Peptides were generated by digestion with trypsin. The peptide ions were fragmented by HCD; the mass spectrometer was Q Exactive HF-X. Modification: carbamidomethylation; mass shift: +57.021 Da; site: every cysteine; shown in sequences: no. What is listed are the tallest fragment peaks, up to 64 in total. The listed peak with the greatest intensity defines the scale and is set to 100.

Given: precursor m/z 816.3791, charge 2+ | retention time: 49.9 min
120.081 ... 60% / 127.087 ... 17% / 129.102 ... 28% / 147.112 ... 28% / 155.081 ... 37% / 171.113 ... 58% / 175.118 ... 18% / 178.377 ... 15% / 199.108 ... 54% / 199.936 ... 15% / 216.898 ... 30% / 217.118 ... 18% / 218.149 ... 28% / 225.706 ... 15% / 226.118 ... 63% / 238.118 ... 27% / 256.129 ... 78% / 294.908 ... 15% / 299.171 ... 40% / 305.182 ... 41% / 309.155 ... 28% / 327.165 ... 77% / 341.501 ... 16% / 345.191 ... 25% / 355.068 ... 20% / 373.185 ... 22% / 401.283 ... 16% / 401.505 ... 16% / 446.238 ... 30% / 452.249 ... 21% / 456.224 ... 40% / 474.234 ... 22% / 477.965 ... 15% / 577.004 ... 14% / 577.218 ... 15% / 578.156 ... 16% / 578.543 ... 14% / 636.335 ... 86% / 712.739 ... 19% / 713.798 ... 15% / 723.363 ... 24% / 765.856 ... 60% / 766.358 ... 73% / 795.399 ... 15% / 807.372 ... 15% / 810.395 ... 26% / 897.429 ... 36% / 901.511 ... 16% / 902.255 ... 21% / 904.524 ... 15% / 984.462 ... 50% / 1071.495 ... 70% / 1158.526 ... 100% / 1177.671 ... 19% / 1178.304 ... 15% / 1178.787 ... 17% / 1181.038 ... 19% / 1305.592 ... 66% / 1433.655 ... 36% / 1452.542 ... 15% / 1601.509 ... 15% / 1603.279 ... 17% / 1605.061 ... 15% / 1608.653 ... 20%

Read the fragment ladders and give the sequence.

A precursor at m/z 816.3791 with charge 2+ means a neutral mass of 1630.744 Da.

y series, C-terminal residue first, counted from water plus a proton (19.018):
y1 147.112: +128.094 = K
y2 218.149: +71.037 = A
y3 305.182: +87.033 = S
y4 452.249: +147.067 = F
y6 636.335: +184.086 = possibly P + S (order not shown)
y7 723.363: +87.028 = S
y8 810.395: +87.032 = S
y9 897.429: +87.034 = S
y10 984.462: +87.033 = S
y11 1071.495: +87.033 = S
y12 1158.526: +87.031 = S
y13 1305.592: +147.066 = F
y ion 1433.655: +128.063 = possibly Q, or A + G (order not shown)
End of the y ladder to MH+: 198.10 = possibly P + T (order not shown)

b series, read from the N-terminus, beginning at a proton (1.007):
b2 199.108: +198.101 = possibly P + T (order not shown)
b3 256.129: +57.021 = G
b4 327.165: +71.036 = A
b5 474.234: +147.069 = F

Sequence with mass gaps: [198.101]GAFSSSSSS[184.086]FSAK.

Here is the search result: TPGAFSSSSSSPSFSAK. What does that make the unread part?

- TP: calculated 198.100, observed 198.101
- PS: calculated 184.085, observed 184.086
The peptide's calculated mass is 1630.747 Da.

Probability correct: 0.99
Ions assigned: 120.081 (imm(F)), 127.087 (internal-PG-CO), 129.102 (y_1-H2O), 147.112 (y_1), 155.081 (internal-PG), 171.113 (a_2), 199.108 (b_2), 218.149 (y_2), 226.118 (internal-PGA), 238.118 (b_3-H2O), 256.129 (b_3), 299.171 (a_4), 305.182 (y_3), 309.155 (b_4-H2O), 327.165 (b_4), 373.185 (internal-PGAF), 446.238 (a_5), 452.249 (y_4), 456.224 (b_5-H2O), 474.234 (b_5), 636.335 (y_6), 723.363 (y_7), 765.856 (y_16^2), 766.358 (y_16^2 iso1), 807.372 (prec-H2O^2), 810.395 (y_8), 897.429 (y_9), 984.462 (y_10), 1071.495 (y_11), 1158.526 (y_12), 1305.592 (y_13), 1433.655 (y_15)